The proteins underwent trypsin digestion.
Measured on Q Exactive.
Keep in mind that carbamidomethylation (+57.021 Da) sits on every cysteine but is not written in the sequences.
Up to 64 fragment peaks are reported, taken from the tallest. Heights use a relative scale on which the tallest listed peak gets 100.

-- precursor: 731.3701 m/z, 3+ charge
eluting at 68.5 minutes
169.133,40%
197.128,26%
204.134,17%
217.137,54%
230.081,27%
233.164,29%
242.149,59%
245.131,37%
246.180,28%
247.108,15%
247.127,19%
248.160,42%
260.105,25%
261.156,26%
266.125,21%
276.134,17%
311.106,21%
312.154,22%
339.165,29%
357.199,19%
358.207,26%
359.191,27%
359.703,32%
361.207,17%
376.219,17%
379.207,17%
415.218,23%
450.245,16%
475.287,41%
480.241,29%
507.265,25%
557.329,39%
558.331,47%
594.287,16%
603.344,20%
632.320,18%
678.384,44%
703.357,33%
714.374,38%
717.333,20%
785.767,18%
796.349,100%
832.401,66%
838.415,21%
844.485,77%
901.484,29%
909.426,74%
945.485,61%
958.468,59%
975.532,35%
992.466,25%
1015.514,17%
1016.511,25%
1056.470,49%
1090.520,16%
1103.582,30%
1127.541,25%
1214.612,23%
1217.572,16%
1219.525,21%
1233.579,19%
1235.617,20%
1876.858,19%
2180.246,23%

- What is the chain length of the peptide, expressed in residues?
  A total of 19 residues.

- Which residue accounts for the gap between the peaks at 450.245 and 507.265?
  The gap amounts to 57.020; the matching residue is glycine (G) at residue mass 57.021.

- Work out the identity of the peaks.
  242.149  b2
245.131  b5-H2O++
248.160  y2
266.125  HAG internal
357.199  y6-H2O++
358.207  y3-H2O
359.191  y3-NH3
376.219  y3
379.207  b3
415.218  b8++
450.245  b4
475.287  y4
507.265  b5
603.344  y5
714.374  y6-NH3
844.485  y7
958.468  b9
975.532  y8
1103.582  y9
1217.572  b11

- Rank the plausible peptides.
  LQHAGPPQEMQMLQQVQTK
Estimated confidence: 99%
Likely co-fragmented peptide: GALYM[+15.9949]ISDASGTMK, 2+, precursor 730.84. Ions: y6 594.287, y8 796.349, y9 909.426, y10 1056.470, y11 1219.525